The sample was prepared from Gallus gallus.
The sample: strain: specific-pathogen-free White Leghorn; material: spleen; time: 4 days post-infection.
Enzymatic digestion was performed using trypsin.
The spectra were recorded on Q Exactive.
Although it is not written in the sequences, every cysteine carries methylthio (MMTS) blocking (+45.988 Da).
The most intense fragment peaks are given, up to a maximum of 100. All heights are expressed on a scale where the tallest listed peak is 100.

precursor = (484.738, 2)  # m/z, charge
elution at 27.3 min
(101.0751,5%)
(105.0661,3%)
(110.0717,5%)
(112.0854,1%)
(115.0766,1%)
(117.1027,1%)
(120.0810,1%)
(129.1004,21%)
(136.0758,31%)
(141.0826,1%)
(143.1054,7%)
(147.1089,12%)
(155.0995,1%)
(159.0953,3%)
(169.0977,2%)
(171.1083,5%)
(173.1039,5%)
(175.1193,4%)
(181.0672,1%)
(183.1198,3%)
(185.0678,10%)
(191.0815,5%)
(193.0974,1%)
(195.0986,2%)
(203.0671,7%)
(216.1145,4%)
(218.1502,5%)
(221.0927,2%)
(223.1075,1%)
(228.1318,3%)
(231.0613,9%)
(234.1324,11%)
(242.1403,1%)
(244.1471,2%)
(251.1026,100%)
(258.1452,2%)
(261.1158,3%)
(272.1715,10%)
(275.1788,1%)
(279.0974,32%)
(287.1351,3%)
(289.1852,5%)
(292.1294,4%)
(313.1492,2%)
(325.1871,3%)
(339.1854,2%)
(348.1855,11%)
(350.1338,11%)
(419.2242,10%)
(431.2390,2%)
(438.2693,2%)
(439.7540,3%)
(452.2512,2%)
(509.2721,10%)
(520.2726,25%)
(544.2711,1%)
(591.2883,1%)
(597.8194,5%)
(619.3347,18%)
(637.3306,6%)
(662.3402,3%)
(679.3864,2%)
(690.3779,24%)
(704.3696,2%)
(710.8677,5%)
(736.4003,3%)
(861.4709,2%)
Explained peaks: [(348.1855, "y3 +NSK"), (419.2242, "y4 +A"), (520.2726, "y5 +T"), (619.3347, "y6 +V"), (690.3779, "y7 +A"), (279.0974, "b2 +DY"), (350.1338, "b3 +A"), (129.1004, "y1-H2O"), (251.1026, "a2"), (287.1351, "int. TAN"), (136.0758, "imm Y")]
Likeliest peptide: DYAVTANSK - confident
Modified residues: none | Formula: C41H65N11O16 | Calculated monoisotopic mass: 967.4611 Da | Matched intensity: 58% | Backbone bonds with an ion: 5 of 8 | Taxon: Gallus gallus | Neutral mass: 967.461 Da